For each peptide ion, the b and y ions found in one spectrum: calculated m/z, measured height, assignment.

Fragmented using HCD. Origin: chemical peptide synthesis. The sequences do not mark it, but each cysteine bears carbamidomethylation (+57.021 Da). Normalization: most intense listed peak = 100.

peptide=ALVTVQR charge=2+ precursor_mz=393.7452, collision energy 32
175.119 21 y1
185.128 47 b2
252.150 1 y4^2
284.197 2 b3
301.685 1 y5^2
303.178 9 y2
402.246 24 y3
503.294 97 y4
602.362 100 y5
715.446 3 y6

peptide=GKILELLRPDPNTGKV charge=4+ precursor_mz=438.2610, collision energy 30
118.086 23 y1
186.124 100 b2
246.181 18 y2
299.208 36 b3
303.203 35 y3
308.177 12 y6^2
404.250 44 y4
412.292 26 b4
462.305 15 b8^2
492.267 5 y9^2
518.293 14 y5
541.334 37 b5
548.809 10 y10^2
568.345 84 b10^2
615.346 6 y6
616.872 7 b11^2
654.419 9 b6

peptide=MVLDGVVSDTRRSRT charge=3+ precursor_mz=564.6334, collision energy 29
120.066 15 y1
231.116 45 b2
344.200 4 b3
388.728 11 y6^2
446.241 4 y7^2
459.227 3 b4
539.292 9 y9^2
588.826 2 y10^2
615.317 11 b6
617.337 36 y11^2
674.850 41 y12^2
714.385 2 b7
731.392 100 y13^2
780.926 18 y14^2
786.917 6 b14^2

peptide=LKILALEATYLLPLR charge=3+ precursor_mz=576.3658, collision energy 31
175.119 12 y1
193.132 9 y3^2
242.186 9 b2
249.674 6 y4^2
288.203 4 y2
355.270 6 b3
385.256 100 y3
387.747 4 y6^2
391.263 4 b7^2
468.354 4 b4
498.340 85 y4
539.392 8 b5
558.837 3 b10^2
611.424 82 y5
652.476 10 b6
774.487 43 y6
781.518 11 b7
852.555 11 b8
875.535 18 y7
946.572 7 y8
953.603 14 b9
1116.666 9 b10
1229.750 5 b11

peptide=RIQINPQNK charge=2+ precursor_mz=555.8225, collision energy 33
147.113 78 y1
261.156 34 y2
313.193 9 b5^2
361.719 9 b6^2
398.251 15 b3
486.267 13 y4
511.335 19 b4
625.378 100 b5
850.489 37 b7
964.532 17 b8

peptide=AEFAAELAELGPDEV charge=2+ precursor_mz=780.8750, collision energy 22
118.086 4 y1
201.087 8 b2
247.129 5 y2
348.155 16 b3
362.156 2 y3
419.193 22 b4
459.209 43 y4
490.230 18 b5
516.230 100 y5
619.272 51 b6
629.314 51 y6
732.356 59 b7
758.357 44 y7
803.393 40 b8
829.394 55 y8
932.436 45 b9
942.478 33 y9
1045.520 37 b10
1071.520 10 y10
1102.542 14 b11
1142.558 7 y11
1213.595 4 y12
1443.664 4 b14

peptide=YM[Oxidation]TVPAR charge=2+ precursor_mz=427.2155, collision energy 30
175.119 12 y1
246.156 1 y2
311.106 15 b2
343.209 46 y3
345.684 3 y6^2
412.154 5 b3
442.277 17 y4
543.325 100 y5
690.360 15 y6

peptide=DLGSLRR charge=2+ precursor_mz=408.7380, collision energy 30
175.119 15 y1
229.118 7 b2
266.172 2 y4^2
286.140 2 b3
294.682 7 y5^2
331.220 1 y2
351.224 100 y6^2
373.172 1 b4
444.304 1 y3
531.336 2 y4
588.358 11 y5
642.357 5 b6

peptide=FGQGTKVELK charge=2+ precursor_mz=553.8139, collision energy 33
147.113 100 y1
205.097 25 b2
260.197 71 y2
333.156 13 b3
359.698 7 b7^2
389.239 7 y3
390.177 7 b4
451.769 24 y8^2
480.280 67 y9^2
488.308 11 y4
718.388 13 b7
774.472 52 y7
847.431 41 b8
959.552 19 y9
960.515 20 b9

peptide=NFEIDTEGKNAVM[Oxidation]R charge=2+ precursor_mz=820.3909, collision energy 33
175.119 11 y1
262.119 97 b2
322.154 6 y2
391.161 100 b3
396.213 2 y7^2
421.223 5 y3
460.735 1 y8^2
492.260 8 y4
504.245 8 b4
511.258 10 y9^2
568.772 11 y10^2
606.303 14 y5
619.272 5 b5
625.314 15 y11^2
689.835 17 y12^2
720.320 3 b6
734.398 5 y6
763.369 11 y13^2
791.419 33 y7
849.362 2 b7
920.462 18 y8
1021.510 25 y9
1136.536 46 y10
1148.522 2 b10
1249.620 26 y11
1378.663 12 y12

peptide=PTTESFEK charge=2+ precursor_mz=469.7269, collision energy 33
147.113 23 y1
199.108 30 b2
276.155 16 y2
300.155 3 b3
423.224 15 y3
429.198 5 b4
510.256 32 y4
516.230 7 b5
639.298 17 y5
663.298 2 b6
740.346 77 y6
792.341 1 b7
841.394 100 y7

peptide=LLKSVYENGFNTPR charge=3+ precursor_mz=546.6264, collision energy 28
175.119 17 y1
227.175 16 b2
244.135 3 y4^2
272.172 29 y2
317.669 6 y5^2
373.219 27 y3
417.242 5 b7^2
474.263 4 b8^2
487.262 100 y4
541.371 7 b5
634.331 25 y5
691.352 43 y6
704.434 6 b6
706.352 31 y12^2
805.395 32 y7
833.477 13 b7
1004.541 11 b9